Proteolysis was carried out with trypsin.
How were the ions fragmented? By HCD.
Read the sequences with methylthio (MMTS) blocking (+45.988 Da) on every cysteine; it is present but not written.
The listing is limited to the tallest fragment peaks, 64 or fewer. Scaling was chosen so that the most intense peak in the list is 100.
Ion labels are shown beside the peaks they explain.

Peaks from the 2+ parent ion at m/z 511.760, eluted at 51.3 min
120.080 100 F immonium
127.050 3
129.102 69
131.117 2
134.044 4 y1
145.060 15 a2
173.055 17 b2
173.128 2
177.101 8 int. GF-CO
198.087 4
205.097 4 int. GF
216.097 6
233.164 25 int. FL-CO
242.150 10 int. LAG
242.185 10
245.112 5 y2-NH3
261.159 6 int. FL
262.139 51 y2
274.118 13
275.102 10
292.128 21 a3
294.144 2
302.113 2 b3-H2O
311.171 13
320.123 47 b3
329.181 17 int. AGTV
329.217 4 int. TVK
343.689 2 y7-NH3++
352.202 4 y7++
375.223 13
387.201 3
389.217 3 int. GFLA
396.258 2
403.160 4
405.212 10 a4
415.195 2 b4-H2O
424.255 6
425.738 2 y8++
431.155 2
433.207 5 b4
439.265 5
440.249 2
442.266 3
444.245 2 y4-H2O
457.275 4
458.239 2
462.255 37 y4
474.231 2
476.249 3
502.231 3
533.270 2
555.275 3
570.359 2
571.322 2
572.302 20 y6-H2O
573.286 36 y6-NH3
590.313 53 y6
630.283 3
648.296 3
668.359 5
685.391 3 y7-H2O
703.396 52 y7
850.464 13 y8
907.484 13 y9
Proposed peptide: DGFLAGTVKD
Probability: 75%
Not ruled out: anything else, probability 25%